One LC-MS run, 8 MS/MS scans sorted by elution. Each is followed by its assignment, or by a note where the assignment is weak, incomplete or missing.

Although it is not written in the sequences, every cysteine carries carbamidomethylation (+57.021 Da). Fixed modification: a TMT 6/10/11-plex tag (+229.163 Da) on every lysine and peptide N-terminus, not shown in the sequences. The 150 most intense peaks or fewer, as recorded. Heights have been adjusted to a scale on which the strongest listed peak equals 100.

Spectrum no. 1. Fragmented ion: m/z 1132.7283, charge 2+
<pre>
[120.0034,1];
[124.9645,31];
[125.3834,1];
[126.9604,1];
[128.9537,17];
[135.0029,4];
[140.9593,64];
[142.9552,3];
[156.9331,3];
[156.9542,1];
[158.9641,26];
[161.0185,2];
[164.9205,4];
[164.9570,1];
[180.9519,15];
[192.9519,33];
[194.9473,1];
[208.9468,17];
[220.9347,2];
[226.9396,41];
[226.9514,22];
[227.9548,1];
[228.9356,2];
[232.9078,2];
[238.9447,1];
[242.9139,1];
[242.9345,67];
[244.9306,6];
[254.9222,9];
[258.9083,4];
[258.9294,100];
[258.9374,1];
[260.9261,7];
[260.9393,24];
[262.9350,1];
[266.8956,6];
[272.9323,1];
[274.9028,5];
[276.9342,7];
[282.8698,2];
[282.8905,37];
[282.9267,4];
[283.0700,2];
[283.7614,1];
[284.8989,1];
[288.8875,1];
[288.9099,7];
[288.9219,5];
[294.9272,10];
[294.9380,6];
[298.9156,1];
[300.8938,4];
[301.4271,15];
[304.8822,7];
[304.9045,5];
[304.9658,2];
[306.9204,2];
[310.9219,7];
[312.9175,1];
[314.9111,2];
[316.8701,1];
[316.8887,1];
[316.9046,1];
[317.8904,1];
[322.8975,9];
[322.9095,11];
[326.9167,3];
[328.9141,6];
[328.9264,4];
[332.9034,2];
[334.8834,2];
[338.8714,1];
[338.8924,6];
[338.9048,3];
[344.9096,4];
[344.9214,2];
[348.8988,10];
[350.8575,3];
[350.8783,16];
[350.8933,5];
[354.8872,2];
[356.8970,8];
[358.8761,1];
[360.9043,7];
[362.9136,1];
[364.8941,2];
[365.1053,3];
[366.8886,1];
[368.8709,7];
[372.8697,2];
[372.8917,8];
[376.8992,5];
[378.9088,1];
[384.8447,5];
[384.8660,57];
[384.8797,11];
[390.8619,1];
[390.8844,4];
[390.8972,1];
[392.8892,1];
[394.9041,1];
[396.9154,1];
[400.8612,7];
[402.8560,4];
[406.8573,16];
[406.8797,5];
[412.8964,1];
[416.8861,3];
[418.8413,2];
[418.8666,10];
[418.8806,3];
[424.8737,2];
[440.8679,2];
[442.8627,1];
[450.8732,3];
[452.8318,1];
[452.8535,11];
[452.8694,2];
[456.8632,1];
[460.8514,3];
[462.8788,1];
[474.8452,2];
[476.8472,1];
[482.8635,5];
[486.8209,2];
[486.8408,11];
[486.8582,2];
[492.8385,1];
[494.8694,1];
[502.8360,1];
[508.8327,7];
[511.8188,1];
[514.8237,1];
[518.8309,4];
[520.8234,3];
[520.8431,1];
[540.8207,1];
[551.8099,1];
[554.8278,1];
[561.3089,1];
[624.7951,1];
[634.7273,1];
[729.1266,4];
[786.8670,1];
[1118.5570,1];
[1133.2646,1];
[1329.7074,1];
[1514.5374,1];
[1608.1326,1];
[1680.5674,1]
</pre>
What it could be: no confident match
Neutral mass: 2263.442 Da

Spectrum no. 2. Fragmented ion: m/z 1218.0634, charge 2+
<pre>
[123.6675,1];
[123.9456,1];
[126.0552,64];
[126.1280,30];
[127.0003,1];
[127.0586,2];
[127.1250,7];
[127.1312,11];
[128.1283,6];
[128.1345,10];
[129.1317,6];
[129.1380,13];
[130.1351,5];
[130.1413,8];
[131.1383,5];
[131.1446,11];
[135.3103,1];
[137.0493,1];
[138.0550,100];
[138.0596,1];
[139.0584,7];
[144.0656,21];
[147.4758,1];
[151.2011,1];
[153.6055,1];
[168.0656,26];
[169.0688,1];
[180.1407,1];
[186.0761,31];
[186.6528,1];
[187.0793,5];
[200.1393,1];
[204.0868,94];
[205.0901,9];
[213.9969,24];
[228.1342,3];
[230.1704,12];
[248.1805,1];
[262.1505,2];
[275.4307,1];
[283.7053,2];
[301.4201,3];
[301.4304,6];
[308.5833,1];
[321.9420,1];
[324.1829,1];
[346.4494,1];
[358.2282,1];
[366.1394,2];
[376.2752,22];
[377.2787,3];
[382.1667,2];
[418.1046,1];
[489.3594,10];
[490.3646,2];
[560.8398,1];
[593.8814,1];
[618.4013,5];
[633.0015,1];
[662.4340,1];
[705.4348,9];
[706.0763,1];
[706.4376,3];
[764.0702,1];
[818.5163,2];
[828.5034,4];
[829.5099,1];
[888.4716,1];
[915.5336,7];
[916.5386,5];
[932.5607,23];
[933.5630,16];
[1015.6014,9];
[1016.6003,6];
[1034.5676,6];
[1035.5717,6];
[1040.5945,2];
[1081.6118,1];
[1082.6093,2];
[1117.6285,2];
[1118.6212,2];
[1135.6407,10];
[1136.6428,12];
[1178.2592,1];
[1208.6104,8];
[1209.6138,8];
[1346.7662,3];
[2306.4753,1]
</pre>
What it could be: unassigned
Neutral mass: 2434.112 Da

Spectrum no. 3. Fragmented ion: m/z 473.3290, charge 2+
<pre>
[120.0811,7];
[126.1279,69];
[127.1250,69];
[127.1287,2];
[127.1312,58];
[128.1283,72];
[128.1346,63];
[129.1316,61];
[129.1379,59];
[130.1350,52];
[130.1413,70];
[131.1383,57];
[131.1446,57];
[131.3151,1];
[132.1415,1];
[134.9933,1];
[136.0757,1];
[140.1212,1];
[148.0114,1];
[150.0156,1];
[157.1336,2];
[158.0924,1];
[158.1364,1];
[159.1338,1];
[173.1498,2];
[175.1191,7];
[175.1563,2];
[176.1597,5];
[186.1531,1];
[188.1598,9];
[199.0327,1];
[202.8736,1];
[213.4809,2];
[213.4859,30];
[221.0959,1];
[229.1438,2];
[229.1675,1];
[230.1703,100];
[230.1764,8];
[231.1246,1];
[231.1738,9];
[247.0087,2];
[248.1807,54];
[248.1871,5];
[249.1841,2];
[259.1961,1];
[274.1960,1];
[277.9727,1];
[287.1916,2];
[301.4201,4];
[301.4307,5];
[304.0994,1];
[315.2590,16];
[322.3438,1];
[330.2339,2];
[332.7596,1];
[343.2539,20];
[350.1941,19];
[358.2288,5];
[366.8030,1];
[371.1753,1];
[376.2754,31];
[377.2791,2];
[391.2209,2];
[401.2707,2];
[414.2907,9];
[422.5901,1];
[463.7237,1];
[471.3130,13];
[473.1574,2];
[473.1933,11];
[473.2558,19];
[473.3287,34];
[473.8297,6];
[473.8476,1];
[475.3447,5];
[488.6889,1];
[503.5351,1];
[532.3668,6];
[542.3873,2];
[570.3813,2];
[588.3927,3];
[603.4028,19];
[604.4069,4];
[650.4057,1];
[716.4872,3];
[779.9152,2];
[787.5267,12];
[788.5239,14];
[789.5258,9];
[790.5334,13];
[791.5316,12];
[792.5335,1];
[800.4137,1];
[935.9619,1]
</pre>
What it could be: no peptide assigned
Neutral mass: 944.643 Da

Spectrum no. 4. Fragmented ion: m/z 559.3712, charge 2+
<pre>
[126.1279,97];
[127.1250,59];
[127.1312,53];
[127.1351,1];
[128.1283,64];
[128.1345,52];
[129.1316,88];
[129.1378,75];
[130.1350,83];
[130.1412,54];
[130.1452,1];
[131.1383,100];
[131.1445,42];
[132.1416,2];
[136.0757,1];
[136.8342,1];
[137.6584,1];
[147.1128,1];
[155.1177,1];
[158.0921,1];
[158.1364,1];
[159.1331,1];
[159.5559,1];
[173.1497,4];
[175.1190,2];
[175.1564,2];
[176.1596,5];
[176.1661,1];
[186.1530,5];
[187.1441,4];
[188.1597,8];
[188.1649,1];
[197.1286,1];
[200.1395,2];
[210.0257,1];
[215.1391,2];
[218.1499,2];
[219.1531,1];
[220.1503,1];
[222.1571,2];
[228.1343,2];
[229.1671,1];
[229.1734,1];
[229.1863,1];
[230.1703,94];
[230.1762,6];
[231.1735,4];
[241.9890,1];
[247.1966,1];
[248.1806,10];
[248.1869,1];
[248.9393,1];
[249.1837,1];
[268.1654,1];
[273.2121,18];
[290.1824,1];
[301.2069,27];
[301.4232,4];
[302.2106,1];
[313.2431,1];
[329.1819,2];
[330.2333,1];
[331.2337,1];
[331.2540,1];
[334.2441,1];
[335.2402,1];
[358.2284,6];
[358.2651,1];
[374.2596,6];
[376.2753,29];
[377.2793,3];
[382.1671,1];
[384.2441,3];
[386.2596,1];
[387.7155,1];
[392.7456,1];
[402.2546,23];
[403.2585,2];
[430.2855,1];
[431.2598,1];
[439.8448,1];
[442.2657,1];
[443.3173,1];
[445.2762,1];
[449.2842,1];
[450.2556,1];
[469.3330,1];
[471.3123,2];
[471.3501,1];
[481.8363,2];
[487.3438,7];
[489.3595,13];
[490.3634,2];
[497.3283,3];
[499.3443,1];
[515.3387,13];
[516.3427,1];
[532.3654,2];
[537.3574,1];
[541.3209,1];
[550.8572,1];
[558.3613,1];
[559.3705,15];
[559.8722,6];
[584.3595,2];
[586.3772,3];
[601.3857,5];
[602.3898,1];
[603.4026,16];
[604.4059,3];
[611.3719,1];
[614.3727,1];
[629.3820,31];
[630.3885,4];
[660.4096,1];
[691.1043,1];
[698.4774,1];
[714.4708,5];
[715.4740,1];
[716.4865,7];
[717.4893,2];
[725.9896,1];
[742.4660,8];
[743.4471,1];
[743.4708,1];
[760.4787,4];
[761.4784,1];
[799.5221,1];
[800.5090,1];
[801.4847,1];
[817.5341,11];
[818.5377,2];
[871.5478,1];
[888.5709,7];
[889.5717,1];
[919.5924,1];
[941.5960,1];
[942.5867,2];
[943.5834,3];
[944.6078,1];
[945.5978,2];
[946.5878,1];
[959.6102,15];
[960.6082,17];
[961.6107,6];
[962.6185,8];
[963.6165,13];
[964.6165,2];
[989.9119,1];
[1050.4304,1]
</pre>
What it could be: no confident match
Neutral mass: 1116.728 Da

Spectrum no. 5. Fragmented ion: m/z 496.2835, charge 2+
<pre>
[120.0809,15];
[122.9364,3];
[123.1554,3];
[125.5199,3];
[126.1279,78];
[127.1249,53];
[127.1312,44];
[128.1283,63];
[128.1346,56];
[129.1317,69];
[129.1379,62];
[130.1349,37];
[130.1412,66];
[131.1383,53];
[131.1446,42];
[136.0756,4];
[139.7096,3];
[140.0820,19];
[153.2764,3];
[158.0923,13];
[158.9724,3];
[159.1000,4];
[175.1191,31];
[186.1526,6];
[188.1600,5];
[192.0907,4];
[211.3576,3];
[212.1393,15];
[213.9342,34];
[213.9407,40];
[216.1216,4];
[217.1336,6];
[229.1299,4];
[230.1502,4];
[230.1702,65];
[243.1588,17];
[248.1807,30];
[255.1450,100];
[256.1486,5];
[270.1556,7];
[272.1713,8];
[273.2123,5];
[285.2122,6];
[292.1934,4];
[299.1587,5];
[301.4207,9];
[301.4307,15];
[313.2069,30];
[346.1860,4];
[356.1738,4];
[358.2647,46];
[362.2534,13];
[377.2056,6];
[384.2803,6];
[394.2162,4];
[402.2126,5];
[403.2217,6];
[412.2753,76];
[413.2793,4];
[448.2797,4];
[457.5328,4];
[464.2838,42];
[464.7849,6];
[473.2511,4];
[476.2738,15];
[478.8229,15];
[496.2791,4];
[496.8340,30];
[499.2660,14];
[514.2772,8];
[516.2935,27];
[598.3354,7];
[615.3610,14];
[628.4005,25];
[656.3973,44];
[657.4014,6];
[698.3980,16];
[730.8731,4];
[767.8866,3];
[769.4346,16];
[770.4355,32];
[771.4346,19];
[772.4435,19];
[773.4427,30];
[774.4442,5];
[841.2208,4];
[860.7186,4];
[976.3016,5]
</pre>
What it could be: unknown
Neutral mass: 990.552 Da

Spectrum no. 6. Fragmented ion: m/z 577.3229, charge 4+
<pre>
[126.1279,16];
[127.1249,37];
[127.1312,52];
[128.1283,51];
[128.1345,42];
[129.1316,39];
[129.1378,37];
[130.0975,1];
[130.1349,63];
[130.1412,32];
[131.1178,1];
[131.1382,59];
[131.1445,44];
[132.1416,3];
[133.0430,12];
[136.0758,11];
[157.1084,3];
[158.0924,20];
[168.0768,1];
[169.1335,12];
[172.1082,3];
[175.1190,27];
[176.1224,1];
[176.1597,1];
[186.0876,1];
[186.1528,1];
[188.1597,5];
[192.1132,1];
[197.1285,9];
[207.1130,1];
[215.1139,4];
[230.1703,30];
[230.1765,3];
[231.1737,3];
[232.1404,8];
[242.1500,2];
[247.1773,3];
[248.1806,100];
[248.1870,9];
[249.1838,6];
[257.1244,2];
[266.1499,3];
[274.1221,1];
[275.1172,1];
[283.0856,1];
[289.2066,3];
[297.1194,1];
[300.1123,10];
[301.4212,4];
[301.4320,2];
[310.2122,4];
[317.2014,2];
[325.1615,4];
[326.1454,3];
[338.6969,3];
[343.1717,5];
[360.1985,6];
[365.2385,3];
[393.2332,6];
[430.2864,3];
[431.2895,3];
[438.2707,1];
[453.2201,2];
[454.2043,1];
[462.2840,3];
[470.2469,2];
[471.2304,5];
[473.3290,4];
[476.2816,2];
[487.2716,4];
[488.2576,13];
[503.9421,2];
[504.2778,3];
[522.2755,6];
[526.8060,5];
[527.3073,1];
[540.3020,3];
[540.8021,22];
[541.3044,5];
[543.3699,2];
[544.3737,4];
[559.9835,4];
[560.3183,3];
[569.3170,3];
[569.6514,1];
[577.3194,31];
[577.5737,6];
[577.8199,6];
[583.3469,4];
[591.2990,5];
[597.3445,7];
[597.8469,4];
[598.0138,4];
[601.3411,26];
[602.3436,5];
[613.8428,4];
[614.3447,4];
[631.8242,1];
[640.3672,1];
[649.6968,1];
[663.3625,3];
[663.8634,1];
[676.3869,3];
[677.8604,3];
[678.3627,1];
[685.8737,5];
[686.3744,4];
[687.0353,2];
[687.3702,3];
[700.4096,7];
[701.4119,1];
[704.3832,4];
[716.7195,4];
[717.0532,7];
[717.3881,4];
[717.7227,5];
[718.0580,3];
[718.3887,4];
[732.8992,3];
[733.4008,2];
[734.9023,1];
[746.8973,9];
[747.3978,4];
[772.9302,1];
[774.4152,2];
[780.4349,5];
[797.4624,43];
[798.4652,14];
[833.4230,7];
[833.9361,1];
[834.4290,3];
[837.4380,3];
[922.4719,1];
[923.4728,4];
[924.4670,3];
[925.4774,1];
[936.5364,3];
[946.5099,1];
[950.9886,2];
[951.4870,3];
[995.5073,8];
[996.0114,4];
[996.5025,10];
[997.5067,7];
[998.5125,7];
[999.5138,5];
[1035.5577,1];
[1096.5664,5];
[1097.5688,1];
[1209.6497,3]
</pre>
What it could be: no confident match
Neutral mass: 2305.262 Da

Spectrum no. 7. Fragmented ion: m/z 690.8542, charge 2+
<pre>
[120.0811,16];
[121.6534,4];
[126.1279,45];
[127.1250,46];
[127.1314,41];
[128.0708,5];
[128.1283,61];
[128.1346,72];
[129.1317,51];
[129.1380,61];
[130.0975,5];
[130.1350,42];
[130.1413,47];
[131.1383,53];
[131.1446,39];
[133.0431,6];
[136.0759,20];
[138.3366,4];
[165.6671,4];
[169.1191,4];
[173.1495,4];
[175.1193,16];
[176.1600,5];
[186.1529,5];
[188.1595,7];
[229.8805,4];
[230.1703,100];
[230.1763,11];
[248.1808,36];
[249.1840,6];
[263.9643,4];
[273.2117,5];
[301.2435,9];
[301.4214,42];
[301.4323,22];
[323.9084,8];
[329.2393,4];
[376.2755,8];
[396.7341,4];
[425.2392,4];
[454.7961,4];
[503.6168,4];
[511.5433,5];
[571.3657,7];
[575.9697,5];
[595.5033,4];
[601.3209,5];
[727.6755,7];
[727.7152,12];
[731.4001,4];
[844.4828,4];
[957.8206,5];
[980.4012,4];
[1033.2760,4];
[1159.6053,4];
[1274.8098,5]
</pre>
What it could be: {"VLECLMACR": "likely"}
Neutral mass: 1379.694 Da
Marked peaks: 230.1703 cleaved tag, 128.1346 reporter ion, 129.1380 reporter ion, 128.1283 reporter ion, 131.1383 reporter ion, 129.1317 reporter ion, 130.1413 reporter ion, 127.1250 reporter ion, 126.1279 reporter ion, 130.1350 reporter ion, 127.1314 reporter ion, 131.1446 reporter ion, 175.1193 y1, 301.2435 a1, 571.3657 b3, 133.0431 Imm-C(cam), 329.2393 b1, 731.4001 b4, 844.4828 b5

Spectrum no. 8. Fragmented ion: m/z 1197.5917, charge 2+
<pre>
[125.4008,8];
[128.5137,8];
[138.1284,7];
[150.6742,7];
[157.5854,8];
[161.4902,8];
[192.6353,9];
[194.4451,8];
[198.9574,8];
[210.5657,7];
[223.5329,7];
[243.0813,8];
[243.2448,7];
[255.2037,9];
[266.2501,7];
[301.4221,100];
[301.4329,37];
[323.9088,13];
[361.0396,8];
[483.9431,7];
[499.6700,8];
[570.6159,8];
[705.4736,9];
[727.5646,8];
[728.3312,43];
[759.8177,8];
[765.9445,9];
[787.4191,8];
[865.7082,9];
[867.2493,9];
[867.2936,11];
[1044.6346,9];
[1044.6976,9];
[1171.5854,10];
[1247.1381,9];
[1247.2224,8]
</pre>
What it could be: not identified
Neutral mass: 2393.169 Da

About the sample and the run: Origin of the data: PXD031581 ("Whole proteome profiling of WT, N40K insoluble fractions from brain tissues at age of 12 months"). Sample from Mus musculus. Hippocampus extracted with RIPA; insoluble pellet in 8 M urea/2% SDS, in-gel digestion, TMT labeling, basic pH RP-HPLC into 80 fractions, 2.5 h C18 nanoLC gradient, Q Exactive HF data-dependent MS/MS. Conditions of this sample: run type: fraction series; material: hippocampus; time: 12 months of age; extract: RIPA-insoluble fraction (8 M urea, 2% SDS); tmt mix: wild type and N40K transgenic; fraction: 25. The proteins had been digested by trypsin. The peptide ions were fragmented by HCD; the mass spectrometer was Q Exactive HF.